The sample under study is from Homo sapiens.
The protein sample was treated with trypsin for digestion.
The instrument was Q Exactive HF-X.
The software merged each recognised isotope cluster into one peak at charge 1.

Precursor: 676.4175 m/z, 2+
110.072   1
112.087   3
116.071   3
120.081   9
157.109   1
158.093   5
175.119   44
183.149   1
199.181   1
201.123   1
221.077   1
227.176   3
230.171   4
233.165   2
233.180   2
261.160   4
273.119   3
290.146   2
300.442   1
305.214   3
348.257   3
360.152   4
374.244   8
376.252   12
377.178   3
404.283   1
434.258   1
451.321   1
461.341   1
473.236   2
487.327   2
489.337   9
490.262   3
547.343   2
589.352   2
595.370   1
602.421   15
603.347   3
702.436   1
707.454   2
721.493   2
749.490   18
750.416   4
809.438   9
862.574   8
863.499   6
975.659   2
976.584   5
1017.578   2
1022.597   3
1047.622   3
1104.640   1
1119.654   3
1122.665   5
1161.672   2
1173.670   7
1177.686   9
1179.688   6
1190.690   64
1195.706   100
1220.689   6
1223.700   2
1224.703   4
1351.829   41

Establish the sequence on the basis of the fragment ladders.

Converting the precursor at m/z 676.4175 (2+) to neutral mass gives 1350.820 Da.

y series | from C-terminus | start H2O + H+ (19.018):
y1 175.119: +156.101 = R
y2 290.146: +115.027 = D
y3 377.178: +87.032 = S
y4 490.262: +113.084 = L/I
y5 603.347: +113.085 = L/I
y6 750.416: +147.069 = F
y7 863.499: +113.083 = L/I
y8 976.584: +113.085 = L/I
From the final y ion to the whole peptide (MH+): 375.24 = A with the terminal +304.21

We read the b series from the N-terminus, starting from a proton (1.007):
b1 376.252: +375.245 = A with the terminal +304.21
b2 489.337: +113.085 = L/I
b3 602.421: +113.084 = L/I
b4 749.490: +147.069 = F
b5 862.574: +113.084 = L/I
b6 975.659: +113.085 = L/I
Whole peptide (MH+, less water) minus the last b ion: 358.16 = an unread stretch

The peptide that matches is [+304.2071]-AILFLLSDR, with a calculated mass of 1350.820 Da. The mass differences alone cannot distinguish L from I.

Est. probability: 0.99
Peak labels:
- y1, 175.12
- y2, 290.15
- y3, 377.18
- y4, 490.26
- y5, 603.35
- y6, 750.42
- y7, 863.50
- y8, 976.58
- b1, 376.25
- b2, 489.34
- b3, 602.42
- b4, 749.49
- b5, 862.57
- b6, 975.66
- y1-H2O, 157.11
- y1-NH3, 158.09
- y2-NH3, 273.12
- y3-NH3, 360.15
- y4-NH3, 473.24
- a1, 348.26
- a2, 461.34
- a4, 721.49
- parent, 1351.83
- int ILF, 374.24
- int ILFL, 487.33
- imm R-NH3, 112.09
- imm F, 120.08
- whole tag, 305.21